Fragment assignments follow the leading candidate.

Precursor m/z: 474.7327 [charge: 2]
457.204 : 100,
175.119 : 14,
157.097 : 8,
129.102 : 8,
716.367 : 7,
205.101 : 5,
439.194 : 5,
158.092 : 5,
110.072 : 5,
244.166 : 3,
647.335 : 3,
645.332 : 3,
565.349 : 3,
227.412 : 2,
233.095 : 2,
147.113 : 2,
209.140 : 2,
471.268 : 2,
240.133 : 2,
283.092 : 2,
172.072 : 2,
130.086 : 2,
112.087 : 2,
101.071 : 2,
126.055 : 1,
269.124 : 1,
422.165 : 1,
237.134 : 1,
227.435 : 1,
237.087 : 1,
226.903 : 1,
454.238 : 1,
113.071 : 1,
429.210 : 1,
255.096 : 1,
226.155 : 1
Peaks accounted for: {"175.12": "y1", "716.37": "y7", "205.10": "a2", "158.09": "y1-NH3", "645.33": "y6", "233.10": "b2", "471.27": "y4", "112.09": "R-NH3 immonium", "101.07": "Q immonium", "454.24": "y4-NH3"}
Top candidate: TMASSPAQR
Confidence: 0.99
Modified residues: none; Molecular formula: C37H65N13O14S; Theoretical neutral mass: 947.4495 Da; Precursor mass error: +1.5 ppm; Backbone bonds with an ion: 4 of 8; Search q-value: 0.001; Taxon: Homo sapiens; Neutral mass: 947.451 Da; Residues whose order the peaks leave open: T1-M2, P6-Q8

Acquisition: The biological source of the sample is Homo sapiens. S-Trap digestion with trypsin; pooled whole-cell or IP peptides fractionated by basic reversed-phase HPLC; nano-LC on C18 with Q Exactive HF-X, top-20 data-dependent acquisition for spectral libraries. Conditions of this sample: strain: HEK293T; material: whole-cell lysate; extract: none (whole-cell digest); pool: Control-PEROXO and HA-PEROXO cells combined, high pH fractionated. The proteins underwent trypsin digestion. The peptides were measured on Q Exactive HF-X.